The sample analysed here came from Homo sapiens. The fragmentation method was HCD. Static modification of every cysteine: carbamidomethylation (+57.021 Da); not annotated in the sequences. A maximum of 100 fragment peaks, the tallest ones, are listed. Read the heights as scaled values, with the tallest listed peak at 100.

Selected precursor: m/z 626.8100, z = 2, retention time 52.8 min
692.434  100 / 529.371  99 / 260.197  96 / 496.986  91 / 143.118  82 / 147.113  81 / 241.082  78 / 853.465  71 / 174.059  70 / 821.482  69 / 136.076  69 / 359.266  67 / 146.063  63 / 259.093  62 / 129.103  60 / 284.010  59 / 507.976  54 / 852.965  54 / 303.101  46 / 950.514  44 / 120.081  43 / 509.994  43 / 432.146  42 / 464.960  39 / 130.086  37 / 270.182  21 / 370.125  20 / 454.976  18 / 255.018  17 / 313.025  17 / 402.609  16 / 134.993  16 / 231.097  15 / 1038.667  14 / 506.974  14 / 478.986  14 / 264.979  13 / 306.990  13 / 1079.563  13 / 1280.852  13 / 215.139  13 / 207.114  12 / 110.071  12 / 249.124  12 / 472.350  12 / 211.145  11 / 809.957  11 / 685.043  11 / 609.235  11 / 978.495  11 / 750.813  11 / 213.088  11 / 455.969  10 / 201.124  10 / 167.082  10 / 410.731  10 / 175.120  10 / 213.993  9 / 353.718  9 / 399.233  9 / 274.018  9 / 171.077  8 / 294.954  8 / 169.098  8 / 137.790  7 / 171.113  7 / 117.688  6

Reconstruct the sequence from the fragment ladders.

The 2+ precursor at m/z 626.8100 corresponds to a neutral mass of 1251.605 Da.

y ladder (C-terminus first), start = water + proton (19.018):
y1 147.113: +128.095 = K
y2 260.197: +113.084 = L/I
y3 359.266: +99.069 = V
y4 472.350: +113.084 = L/I
y5 529.371: +57.021 = G
y6 692.434: +163.063 = Y
y7 821.482: +129.048 = E
y8 950.514: +129.032 = E
y9 1079.563: +129.049 = E
Last y -> MH+ (whole peptide): 173.05 = M with the terminal +42.01

b series, read from the N-terminus, beginning at a proton (1.007):
b1 174.059: +173.052 = M with the terminal +42.01
b2 303.101: +129.042 = E
b3 432.146: +129.045 = E

[Acetyl]-MEEEYGLVLK, calculated mass 1251.606 Da, is the peptide that was matched. The mass differences alone cannot distinguish L from I.

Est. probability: 99%
Explained peaks: 692.43 [y6]; 529.37 [y5]; 260.20 [y2]; 143.12 [internal-GL-28]; 147.11 [y1]; 241.08 [internal-EE-18]; 174.06 [b1]; 821.48 [y7]; 136.08 [Y immonium]; 359.27 [y3]; 146.06 [a1]; 259.09 [internal-EE]; 129.10 [y1-18]; 303.10 [b2]; 950.51 [y8]; 432.15 [b3]; 130.09 [y1-17]; 270.18 [internal-GLV]; 231.10 [internal-EE-28]; 1079.56 [y9]; 472.35 [y4]; 171.11 [internal-GL]